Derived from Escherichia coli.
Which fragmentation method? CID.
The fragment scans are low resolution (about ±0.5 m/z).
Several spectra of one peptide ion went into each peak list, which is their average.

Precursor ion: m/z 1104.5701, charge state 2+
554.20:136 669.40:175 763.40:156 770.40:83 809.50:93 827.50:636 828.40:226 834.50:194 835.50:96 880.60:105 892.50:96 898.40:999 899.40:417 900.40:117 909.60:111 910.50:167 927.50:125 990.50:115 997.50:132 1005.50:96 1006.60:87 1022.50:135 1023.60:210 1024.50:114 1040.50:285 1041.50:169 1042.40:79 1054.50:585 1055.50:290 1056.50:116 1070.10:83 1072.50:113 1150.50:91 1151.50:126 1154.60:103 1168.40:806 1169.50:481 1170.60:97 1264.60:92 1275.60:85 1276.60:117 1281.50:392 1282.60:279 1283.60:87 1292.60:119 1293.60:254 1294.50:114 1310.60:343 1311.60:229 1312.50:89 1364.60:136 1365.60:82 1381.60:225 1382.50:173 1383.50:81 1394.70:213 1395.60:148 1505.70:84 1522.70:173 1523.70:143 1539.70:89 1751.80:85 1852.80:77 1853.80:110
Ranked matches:
1. NQLTTQQLINGVAGTDFM(+15.99)LK: very high, 99%
Monoisotopic mass: 2207.1256 Da
Share of listed intensity explained: 78%
Protein match: Periplasmic chaperone PpiD (ppiD, P0ADY1)
Ion assignments: 554.20 y4 | 669.40 y5 or b6-NH3 | 770.40 y6 | 827.50 y7 | 828.40 y7 13C | 898.40 y8 | 899.40 y8 13C | 910.50 b8-NH3 | 927.50 b8 | 997.50 y9 | 1022.50 b9-H2O | 1040.50 b9 | 1041.50 b9 13C | 1054.50 y10 | 1055.50 y10 13C | 1150.50 y11-H2O | 1151.50 y11-NH3 | 1154.60 b10 | 1168.40 y11 | 1169.50 y11 13C | 1264.60 y12-NH3 | 1281.50 y12 | 1282.60 y12 13C | 1292.60 b12-H2O | 1293.60 b12-NH3 | 1294.50 b12-NH3 13C | 1310.60 b12 | 1311.60 b12 13C | 1364.60 b13-NH3 | 1365.60 b13-NH3 13C | 1381.60 b13 | 1382.50 b13 13C | 1394.70 y13 | 1395.60 y13 13C | 1505.70 y14-NH3 | 1522.70 y14 | 1523.70 y14 13C | 1539.70 b15 | 1751.80 y16 | 1852.80 y17